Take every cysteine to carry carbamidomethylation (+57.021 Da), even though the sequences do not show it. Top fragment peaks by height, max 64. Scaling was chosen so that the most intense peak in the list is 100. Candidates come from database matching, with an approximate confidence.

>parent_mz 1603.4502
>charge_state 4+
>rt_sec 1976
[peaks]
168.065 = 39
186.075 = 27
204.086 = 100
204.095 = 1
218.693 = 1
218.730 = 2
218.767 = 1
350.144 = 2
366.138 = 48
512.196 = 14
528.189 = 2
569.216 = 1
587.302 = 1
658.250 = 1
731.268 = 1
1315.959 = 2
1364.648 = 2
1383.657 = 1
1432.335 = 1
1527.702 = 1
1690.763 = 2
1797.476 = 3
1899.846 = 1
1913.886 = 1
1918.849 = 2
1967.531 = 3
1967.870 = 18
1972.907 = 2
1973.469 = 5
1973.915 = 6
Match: none found
Measured neutral mass: 6409.772 Da

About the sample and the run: The peptides come from proteins digested with trypsin. The method of fragmentation was HCD.